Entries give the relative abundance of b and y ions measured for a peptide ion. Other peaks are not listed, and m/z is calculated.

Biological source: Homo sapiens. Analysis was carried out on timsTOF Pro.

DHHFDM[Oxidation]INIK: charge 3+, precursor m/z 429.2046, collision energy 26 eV
253.093 -> 63 "b2"
260.197 -> 74 "y2"
326.627 -> 71 "b5 2+"
374.240 -> 92 "y3"
390.152 -> 71 "b3"
400.145 -> 100 "b6 2+"
487.324 -> 58 "y4"
537.220 -> 68 "b4"
634.359 -> 93 "y5"
652.247 -> 70 "b5"
749.386 -> 62 "y6"
799.283 -> 13 "b6"
912.367 -> 30 "b7"

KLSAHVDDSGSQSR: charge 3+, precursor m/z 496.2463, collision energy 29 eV
262.151 -> 52 "y2"
329.218 -> 45 "b3"
477.242 -> 22 "y4"
534.263 -> 27 "y5"
537.314 -> 72 "b5"
544.242 -> 87 "y10 2+"
621.295 -> 62 "y6"
623.276 -> 31 "y12 2+"
679.818 -> 51 "y13 2+"
736.322 -> 43 "y7"
751.410 -> 34 "b7"
851.349 -> 100 "y8"
950.417 -> 55 "y9"
953.469 -> 20 "b9"
1087.476 -> 30 "y10"

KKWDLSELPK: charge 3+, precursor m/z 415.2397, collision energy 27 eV
244.166 -> 100 "y2"
257.197 -> 12 "b2"
357.250 -> 6 "y3"
379.713 -> 26 "b6 2+"
443.277 -> 9 "b3"
486.292 -> 22 "y4"
558.303 -> 17 "b4"
558.308 -> 9 "y9 2+"
573.324 -> 23 "y5"
671.388 -> 13 "b5"
686.408 -> 15 "y6"
758.420 -> 11 "b6"
801.435 -> 6 "y7"
887.462 -> 10 "b7"